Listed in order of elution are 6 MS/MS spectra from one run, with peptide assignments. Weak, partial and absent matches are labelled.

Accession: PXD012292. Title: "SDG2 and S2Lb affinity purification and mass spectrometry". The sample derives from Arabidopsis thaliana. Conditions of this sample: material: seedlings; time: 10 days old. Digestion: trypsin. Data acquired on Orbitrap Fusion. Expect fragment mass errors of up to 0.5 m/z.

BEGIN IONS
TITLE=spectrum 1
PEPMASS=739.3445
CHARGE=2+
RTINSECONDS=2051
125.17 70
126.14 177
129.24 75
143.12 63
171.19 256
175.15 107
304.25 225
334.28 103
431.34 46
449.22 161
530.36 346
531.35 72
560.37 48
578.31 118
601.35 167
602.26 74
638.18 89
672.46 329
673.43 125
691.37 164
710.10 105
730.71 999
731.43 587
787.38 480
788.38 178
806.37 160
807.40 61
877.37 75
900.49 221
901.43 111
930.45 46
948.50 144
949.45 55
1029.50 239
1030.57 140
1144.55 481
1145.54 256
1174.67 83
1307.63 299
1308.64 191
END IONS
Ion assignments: 175.15: y1; 304.25: y2; 530.36: y4; 601.35: y5; 672.46: y6; 787.38: y7; 900.49: y8; 1029.50: y9; 1144.55: y10; 1307.63: y11; 171.19: b1; 334.28: b2; 449.22: b3; 578.31: b4; 691.37: b5; 806.37: b6; 877.37: b7; 948.50: b8; 1174.67: b10; 431.34: b3-H2O; 560.37: b4-H2O; 930.45: b8-H2O; 143.12: a1; 730.71: p-H2O++; 531.35: y4 13C; 602.26: y5 13C; 807.40: b6 13C; 901.43: y8 13C; 949.45: b8 13C; 1030.57: y9 13C; 1145.54: y10 13C; 1308.64: y11 13C
Call: [Acetyl]-KYDEIDAAPEER (confidence 90%)
Calculated mass: 1476.6733 Da
Order not shown by the fragments: P9-E10

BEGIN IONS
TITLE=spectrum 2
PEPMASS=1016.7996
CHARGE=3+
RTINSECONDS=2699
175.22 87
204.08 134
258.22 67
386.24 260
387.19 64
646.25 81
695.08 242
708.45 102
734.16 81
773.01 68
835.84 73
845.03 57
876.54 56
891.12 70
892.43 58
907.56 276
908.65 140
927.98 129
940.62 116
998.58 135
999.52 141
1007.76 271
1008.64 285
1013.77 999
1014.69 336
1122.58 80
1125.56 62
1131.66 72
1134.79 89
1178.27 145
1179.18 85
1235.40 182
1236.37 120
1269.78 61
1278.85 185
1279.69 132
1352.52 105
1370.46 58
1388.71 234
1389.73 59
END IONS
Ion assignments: 1013.77: y18++; 1235.40: y22++; 1278.85: y23++; 258.22: b3; 1269.78: y23-H2O++; 876.54: b9-H2O; 1352.52: y24++ or b25++
Call: GEASFSDSIQPGNTC[Carbamidomethyl]ETEHQGHFSVVVK selected as M+1 (confidence 50%); alternatively GEASFSDSIQPGN[Deamidated]TC[Carbamidomethyl]ETEHQGHFSVVVK (confidence 5%); alternatively anything else (confidence 45%)
The extra dalton could be deamidation or an isotope peak.

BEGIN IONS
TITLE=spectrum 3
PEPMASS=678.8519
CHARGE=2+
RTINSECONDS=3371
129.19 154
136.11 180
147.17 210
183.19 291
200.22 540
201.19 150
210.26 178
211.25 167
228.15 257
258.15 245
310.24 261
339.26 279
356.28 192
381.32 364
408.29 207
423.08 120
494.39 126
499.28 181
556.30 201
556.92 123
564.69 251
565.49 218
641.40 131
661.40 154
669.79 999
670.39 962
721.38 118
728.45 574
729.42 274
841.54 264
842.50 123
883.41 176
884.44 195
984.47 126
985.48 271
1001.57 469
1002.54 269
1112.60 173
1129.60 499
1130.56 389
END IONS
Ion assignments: 147.17: y1; 310.24: y2; 381.32: y3; 494.39: y4; 641.40: y5; 728.45: y6; 841.54: y7; 1001.57: y8; 1129.60: y9; 228.15: b2; 356.28: b3; 129.19: y1-H2O; 984.47: y8-NH3; 1112.60: y9-NH3; 556.30: y9-H2O++; 210.26: b2-H2O; 339.26: b3-NH3; 499.28: b4-NH3; 200.22: a2; 669.79: p-H2O++; 136.11: immonium Y; 729.42: y6 13C; 842.50: y7 13C; 1002.54: y8 13C; 1130.56: y9 13C
Call: QVQC[Carbamidomethyl]ISFIAYK (confidence 99%)
Calculated mass: 1355.6908 Da
Order not shown by the fragments: Q1-V2

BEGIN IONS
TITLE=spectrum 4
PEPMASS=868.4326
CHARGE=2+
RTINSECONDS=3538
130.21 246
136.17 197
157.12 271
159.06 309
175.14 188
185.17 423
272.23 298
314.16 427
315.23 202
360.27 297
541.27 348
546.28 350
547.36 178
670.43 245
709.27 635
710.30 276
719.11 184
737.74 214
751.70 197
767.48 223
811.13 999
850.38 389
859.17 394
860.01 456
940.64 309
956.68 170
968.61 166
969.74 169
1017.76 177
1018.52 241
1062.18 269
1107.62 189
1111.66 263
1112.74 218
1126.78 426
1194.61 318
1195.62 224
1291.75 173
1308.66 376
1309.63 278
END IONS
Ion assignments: 175.14: y1; 360.27: y3; 546.28: y4; 709.27: y5; 1107.62: y9; 1194.61: y10; 1308.66: y11; 185.17: b2; 314.16: b3; 541.27: b5; 272.23: y2-NH3; 157.12: a2 or y1-H2O; 859.17: p-H2O++; 136.17: immonium Y; 159.06: immonium W; 710.30: y5 13C; 1195.62: y10 13C; 1309.63: y11 13C
Call: AIELNSNNAVYWANR selected as M+1 (confidence 99%)
Calculated mass: 1733.8485 Da
Order not shown by the fragments: A1-I2, N7-V10, A13-N14

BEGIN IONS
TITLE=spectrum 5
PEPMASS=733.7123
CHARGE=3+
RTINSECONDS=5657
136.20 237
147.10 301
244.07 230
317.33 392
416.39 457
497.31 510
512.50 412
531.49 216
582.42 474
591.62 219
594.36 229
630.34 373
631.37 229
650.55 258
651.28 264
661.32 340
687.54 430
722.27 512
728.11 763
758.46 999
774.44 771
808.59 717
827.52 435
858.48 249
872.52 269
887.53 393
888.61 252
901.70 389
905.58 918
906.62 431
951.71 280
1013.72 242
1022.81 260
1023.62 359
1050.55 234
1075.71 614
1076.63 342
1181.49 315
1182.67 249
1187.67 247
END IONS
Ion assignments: 147.10: y1; 317.33: y3; 416.39: y4; 630.34: y6; 758.46: y7; 905.58: y8; 1075.71: y10; 497.31: b4; 594.36: b5; 651.28: b6; 1023.62: b10; 512.50: b10++; 1181.49: b12; 591.62: b12++; 582.42: b12-H2O++; 136.20: a1; 728.11: p-H2O+++; 906.62: y8 13C; 1076.63: y10 13C; 1182.67: b12 13C
Call: [Delta:H(2)C(2)]-HADFPGSNNGTGLFQTIVGLK (confidence 50%); alternatively anything else (confidence 50%)

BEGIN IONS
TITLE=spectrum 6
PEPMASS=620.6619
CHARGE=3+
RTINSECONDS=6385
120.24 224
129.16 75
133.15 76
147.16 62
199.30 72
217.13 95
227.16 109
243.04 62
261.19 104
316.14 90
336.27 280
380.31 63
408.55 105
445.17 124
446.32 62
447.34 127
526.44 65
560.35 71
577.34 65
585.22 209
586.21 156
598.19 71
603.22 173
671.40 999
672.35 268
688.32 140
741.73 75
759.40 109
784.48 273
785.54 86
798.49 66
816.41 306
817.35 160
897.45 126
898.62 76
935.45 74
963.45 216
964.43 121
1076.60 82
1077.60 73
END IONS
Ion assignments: 147.16: y1; 261.19: y2; 445.17: y4; 671.40: y6; 336.27: y6++; 784.48: y7; 897.45: y8; 316.14: b2; 447.34: b3; 560.35: b4; 688.32: b6; 759.40: b7; 380.31: b7++; 816.41: b8; 408.55: b8++; 963.45: b9; 1076.60: b10; 129.16: y1-H2O; 217.13: a1; 120.24: immonium F; 672.35: y6 13C; 785.54: y7 13C; 817.35: b8 13C; 898.62: y8 13C; 964.43: b9 13C
Call: [Acetyl]-W[Oxidation]AMLGAAGFIIPEALNK (confidence 80%); alternatively [Acetyl]-WAM[Oxidation]LGAAGFIIPEALNK (confidence 10%)
The peaks do not settle the modification site.